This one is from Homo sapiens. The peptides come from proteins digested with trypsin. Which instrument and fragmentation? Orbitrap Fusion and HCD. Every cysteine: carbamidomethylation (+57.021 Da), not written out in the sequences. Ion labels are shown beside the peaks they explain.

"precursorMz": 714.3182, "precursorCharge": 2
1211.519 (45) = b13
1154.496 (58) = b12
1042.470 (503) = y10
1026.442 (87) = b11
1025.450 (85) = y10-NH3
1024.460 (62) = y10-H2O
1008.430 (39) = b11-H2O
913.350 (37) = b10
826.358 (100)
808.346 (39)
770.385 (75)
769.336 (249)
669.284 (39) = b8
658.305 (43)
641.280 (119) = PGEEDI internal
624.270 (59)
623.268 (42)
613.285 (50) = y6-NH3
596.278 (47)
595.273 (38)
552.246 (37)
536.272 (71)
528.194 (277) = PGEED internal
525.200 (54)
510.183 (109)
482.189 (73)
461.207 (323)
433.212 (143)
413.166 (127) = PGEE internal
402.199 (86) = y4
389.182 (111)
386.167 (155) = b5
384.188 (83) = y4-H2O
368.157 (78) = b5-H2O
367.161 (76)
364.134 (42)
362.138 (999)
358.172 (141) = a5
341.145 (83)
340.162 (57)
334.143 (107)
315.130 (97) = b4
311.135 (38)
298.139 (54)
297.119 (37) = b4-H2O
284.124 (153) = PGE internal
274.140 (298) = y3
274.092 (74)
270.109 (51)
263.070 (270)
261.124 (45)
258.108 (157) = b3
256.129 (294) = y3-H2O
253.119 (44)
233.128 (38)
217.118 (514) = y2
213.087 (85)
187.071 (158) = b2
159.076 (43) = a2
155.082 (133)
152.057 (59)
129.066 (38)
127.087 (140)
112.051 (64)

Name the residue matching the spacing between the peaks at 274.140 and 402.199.
The two peaks differ by 128.059; this matches glutamine (Q), residue mass 128.059.

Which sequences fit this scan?
GEAGAPGEEDIQGPT, 0.99